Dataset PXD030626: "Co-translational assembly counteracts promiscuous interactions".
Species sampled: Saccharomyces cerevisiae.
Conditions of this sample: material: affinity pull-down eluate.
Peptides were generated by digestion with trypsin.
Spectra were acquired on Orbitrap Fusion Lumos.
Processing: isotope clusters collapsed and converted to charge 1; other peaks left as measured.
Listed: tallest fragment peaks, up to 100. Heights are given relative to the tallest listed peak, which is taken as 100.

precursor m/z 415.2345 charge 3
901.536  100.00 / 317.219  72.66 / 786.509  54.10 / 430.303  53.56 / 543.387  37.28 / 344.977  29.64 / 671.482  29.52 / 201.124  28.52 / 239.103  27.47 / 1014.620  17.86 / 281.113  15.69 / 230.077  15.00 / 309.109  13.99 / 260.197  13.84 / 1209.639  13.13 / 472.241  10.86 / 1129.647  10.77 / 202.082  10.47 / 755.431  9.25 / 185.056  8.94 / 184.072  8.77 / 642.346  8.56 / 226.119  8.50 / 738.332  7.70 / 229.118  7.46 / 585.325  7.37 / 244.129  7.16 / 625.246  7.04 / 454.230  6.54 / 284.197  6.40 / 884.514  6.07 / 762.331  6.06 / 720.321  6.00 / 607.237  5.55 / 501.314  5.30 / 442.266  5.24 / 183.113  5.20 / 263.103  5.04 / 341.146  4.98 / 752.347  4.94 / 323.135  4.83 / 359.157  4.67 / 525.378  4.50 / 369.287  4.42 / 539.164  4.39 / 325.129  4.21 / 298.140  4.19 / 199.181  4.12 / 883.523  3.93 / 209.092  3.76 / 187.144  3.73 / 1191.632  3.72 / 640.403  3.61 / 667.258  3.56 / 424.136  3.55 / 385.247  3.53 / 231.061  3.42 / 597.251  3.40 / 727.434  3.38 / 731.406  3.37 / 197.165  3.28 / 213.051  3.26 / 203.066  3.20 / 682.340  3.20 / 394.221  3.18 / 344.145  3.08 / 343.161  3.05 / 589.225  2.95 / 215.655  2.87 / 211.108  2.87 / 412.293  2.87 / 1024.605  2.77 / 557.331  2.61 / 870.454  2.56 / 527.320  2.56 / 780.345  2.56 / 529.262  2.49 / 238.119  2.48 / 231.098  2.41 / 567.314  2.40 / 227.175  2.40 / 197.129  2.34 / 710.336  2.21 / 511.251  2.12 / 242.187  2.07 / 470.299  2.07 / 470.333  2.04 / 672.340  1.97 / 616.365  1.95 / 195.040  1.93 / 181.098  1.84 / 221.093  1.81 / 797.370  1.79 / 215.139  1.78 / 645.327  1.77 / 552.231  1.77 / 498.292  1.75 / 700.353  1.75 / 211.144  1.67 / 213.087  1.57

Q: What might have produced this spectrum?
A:
#1 NDLDDKLIGIK [99%]

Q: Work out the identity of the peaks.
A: y8 901.536, y3 317.219, y7 786.509, y4 430.303, y5 543.387, y6 671.482, internal-DL-CO 201.124, y9 1014.620, b2 230.077, y2 260.197, internal-LDDK 472.241, y10 1129.647, a2 202.082, internal-DL 229.118, internal-DK 244.129, internal-LIG 284.197, y8-NH3 884.514, y8-H2O^2 442.266, internal-DDK 359.157, internal-LI-CO 199.181, y8-H2O 883.523, y7-NH3^2 385.247, internal-DD 231.061, b2-NH3 213.051, internal-DD-CO 203.066, internal-DLD 344.145, b3 343.161, y4^2 215.655, y4-H2O 412.293, internal-LI 227.175, y2-H2O 242.187, internal-DKLI 470.299, b7-NH3 797.370

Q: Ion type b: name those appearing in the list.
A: b2 and b3.

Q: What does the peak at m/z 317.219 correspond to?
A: You are looking at y3 at m/z 317.219, which corresponds to the last 3 residues (GIK), charge 1+.

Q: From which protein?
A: T-complex protein 1 subunit eta (CCT7, P42943), residues 192 to 202.